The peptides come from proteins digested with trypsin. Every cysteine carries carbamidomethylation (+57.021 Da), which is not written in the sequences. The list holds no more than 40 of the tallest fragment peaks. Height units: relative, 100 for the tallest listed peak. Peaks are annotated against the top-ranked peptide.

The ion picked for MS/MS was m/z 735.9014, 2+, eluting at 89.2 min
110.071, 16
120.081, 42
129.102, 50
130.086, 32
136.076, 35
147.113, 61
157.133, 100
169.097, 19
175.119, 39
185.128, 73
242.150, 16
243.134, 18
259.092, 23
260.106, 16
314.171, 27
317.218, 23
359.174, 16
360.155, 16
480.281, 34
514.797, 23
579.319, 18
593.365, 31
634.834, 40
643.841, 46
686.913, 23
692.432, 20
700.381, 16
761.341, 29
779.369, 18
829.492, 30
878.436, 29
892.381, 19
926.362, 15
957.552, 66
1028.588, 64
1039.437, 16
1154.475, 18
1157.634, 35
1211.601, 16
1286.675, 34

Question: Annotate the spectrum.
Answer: imm(H) 110.071 | y(1)-H2O 129.102 | y(1)-NH3 130.086 | imm(Y) 136.076 | y(1) 147.113 | a(2) 157.133 | b(2) 185.128 | int(LE) 243.134 | int(EE) 259.092 | b(3) 314.171 | y(3) 317.218 | y(4) 480.281 | y(10) 2+ 514.797 | y(11) 2+ 579.319 | y(5) 593.365 | y(12)-H2O 2+ 634.834 | y(12) 2+ 643.841 | y(6) 692.432 | y(13) 2+ 700.381 | b(8) 779.369 | y(7) 829.492 | b(9) 878.436 | y(9) 957.552 | y(10) 1028.588 | y(11) 1157.634 | b(12) 1211.601 | y(12) 1286.675

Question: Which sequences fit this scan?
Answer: ALEEAGAHVIYGIK - secure, 99%

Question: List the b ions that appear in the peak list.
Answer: b2, b3, b8, b9 and b12.

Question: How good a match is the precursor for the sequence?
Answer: The calculated m/z is 735.9012, so the error is +0.3 ppm.